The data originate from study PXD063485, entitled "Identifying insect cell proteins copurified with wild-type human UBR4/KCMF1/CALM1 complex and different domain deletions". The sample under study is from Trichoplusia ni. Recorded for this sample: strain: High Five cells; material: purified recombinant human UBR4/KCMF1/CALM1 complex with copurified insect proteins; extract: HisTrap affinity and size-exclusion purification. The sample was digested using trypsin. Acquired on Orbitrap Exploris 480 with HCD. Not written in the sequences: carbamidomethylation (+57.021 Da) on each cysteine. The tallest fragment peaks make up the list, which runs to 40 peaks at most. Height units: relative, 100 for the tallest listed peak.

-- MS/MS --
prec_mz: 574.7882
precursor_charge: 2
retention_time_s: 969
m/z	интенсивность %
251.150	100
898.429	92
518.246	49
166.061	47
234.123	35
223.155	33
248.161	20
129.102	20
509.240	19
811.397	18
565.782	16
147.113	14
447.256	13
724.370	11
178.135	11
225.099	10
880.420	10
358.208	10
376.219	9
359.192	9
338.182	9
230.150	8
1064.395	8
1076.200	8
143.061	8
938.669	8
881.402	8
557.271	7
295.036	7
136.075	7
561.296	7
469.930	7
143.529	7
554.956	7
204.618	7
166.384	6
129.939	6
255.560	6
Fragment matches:
* 147.113 = y1
* 248.161 = y2
* 376.219 = y3
* 447.256 = y4
* 561.296 = y5
* 724.370 = y6
* 811.397 = y7
* 898.429 = y8
* 518.246 = y9 2+
* 251.150 = b2
* 338.182 = b3
* 129.102 = y1-H2O
* 230.150 = y2-H2O
* 358.208 = y3-H2O
* 359.192 = y3-NH3
* 880.420 = y8-H2O
* 881.402 = y8-NH3
* 509.240 = y9-H2O 2+
* 223.155 = a2
* 565.782 = precursor-H2O 2+
* 225.099 = int(HS)
* 136.075 = immonium Y
What it could be: {"LHSSYNAQTK": 0.99}
Calculated monoisotopic mass: 1147.5622 Da
Explained intensity: 73%
Cleavages seen: 9 of 9
Precursor neutral mass: 1147.562 Da